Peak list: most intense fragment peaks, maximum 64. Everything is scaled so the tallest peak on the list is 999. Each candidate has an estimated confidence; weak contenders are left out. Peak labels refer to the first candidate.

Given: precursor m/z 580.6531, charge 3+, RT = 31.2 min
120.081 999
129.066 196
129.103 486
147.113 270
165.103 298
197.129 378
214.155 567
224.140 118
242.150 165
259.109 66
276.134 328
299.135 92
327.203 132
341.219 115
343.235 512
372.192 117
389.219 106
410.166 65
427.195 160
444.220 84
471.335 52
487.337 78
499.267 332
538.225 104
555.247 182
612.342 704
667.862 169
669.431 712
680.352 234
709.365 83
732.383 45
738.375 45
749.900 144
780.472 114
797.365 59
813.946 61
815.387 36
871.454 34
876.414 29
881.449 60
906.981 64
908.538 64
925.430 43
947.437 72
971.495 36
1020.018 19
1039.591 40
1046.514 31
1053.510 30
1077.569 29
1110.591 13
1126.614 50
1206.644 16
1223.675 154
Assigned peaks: y1 +K at 147.11 | y3 +PV at 343.24 | y6 +PTK at 669.43 | y9 +NQQ at 1039.59 | y10 +S at 1126.61 | y11 +P at 1223.68 | y11^2+ at 612.34 | y13^2+ +FQ at 749.90 | b2 +QI at 242.15 | b3 +F at 389.22 | y1-18 at 129.10 | y11-17 at 1206.64 | y12-17^2+ at 667.86 | b2-18 at 224.14 | b3-17 at 372.19 | b4-18 at 499.27 | b9-18 at 1053.51 | a2 at 214.16 | int(PV) at 197.13 | int(FQ) at 276.13 | int(PSN) at 299.14 | int(PTK) at 327.20 | int(QPSN) at 427.20 | imm F at 120.08
Ranking: {"QIFQPSNQQPTKPVK": "confident, 99%"}
Monoisotopic mass: 1738.9366 Da; Precursor mass error: +0.5 ppm; Bonds covered: 8 of 14; Precursor neutral mass: 1738.937 Da

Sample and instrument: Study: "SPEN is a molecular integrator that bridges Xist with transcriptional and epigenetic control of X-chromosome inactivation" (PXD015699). The sample was sourced from Mus musculus. The sample: material: nuclear extract; extract: GFP-trap immunoprecipitate. The peptides come from proteins digested with trypsin. Instrument used: Q Exactive HF-X. Fragmentation used: HCD.